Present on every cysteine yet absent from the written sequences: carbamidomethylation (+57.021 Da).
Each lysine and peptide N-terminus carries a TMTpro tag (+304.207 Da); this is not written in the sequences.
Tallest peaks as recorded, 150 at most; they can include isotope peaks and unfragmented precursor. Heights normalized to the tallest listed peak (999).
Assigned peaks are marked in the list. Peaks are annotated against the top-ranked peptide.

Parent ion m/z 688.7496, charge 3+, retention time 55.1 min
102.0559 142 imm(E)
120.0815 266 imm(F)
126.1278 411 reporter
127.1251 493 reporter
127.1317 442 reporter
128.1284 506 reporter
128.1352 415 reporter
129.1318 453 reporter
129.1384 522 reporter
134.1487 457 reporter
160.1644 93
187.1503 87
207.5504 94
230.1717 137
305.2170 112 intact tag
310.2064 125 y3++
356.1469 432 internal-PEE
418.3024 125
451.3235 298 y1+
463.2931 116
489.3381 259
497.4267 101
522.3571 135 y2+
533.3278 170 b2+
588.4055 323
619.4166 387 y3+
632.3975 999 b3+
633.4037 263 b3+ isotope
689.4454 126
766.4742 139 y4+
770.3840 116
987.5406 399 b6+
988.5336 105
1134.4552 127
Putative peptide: DLVPEELVVFPAK, 0.99
Calculated monoisotopic mass: 2063.2164 Da | Precursor error: +5.1 ppm | Backbone bonds with an ion: 7 of 12 | Protein match: Predicted gene, 19410 (Gm19410, A0A140LJC7) | Location: 416-428 | Protein's organism: Mus musculus | Precursor neutral mass: 2063.227 Da

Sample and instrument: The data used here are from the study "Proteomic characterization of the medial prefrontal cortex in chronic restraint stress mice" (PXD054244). The material is from Mus musculus. Recorded for this sample: material: medial prefrontal cortex. The digest was prepared with trypsin. Measured on Orbitrap Fusion Lumos.